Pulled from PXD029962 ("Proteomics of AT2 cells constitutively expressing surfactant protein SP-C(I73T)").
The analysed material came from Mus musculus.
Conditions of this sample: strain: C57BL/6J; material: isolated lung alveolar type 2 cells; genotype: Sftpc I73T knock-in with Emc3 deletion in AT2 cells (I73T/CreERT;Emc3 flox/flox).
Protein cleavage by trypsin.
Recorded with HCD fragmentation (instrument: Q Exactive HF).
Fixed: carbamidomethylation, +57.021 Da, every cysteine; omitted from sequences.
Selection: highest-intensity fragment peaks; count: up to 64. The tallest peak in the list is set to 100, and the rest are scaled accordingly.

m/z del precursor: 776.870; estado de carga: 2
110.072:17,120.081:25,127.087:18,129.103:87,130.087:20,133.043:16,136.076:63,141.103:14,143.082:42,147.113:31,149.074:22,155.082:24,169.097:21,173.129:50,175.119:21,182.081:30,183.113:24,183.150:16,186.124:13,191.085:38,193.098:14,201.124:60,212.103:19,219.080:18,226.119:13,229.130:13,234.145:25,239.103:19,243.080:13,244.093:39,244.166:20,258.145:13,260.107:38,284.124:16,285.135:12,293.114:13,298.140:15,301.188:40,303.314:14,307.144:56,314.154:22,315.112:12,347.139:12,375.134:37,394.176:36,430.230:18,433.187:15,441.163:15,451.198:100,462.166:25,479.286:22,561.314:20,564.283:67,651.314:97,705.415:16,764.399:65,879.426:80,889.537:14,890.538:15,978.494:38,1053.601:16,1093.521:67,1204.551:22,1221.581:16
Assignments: y1-H2O = 129.103, y1-NH3 = 130.087, immonium C(cam) = 133.043, y1 = 147.113, a2 = 173.129, b2-H2O = 183.113, internal SM-CO = 191.085, b2 = 201.124, internal SM = 219.080, internal QD = 244.093, internal SLG = 258.145, internal MQ = 260.107, y2 = 307.144, b3-H2O = 314.154, internal SMQ = 347.139, internal MQD = 375.134, y3 = 394.176, y4-H2O = 433.187, y4 = 451.198, internal SMQD = 462.166, y5 = 564.283, y6 = 651.314, y7 = 764.399, y8 = 879.426, y9 = 978.494, y10 = 1093.521, y11-NH3 = 1204.551, y11 = 1221.581
Potential peptides: {"ISMQDVDLSLGSCK": 0.99}
Mods: only the fixed ones | Molecular formula: C63H109N17O24S2 | Calculated mass: 1551.7273 Da | Intensity explained: 62% | Bonds covered: 12 of 13 | Protein's organism: Mus musculus